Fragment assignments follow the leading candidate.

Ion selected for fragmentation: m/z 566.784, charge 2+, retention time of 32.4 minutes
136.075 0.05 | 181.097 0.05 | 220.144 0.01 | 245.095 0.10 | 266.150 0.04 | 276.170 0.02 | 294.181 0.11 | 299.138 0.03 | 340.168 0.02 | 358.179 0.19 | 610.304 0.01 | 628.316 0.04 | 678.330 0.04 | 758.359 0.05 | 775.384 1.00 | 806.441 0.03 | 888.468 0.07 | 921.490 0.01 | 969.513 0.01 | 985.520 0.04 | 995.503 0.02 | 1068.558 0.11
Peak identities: 181.10 b2-64, 245.10 b2, 294.18 b3-64, 340.17 b3-18, 358.18 b3, 610.30 internal PGGNQR, 678.33 y6, 758.36 y7-17, 775.38 y7, 888.47 y8, 985.52 y9
ID: M(ox)PIPGGNQRF
Match probability: 90%
PTMs: oxidation on M1
Formula: C49H77N15O14S
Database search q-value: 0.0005
Protein match: Zinc finger and BTB domain-containing protein 38 (ZBTB38, Q8NAP3)
Location: 399-408
Observed mass: 1131.553 Da
Residues whose order the peaks leave open: G5-F10

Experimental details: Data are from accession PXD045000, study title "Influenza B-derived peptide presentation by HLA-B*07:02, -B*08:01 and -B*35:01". The origin of the sample is Homo sapiens. The sample: strain: C1R.B*35:01; material: B-lymphoblastoid cells; genotype: transfected with HLA-B*35:01; treatment: uninfected; extract: HLA class I peptides immunopurified with W6/32 antibody; fraction: pool 7. Enzyme field: none; sample not digested. Acquired on Q Exactive.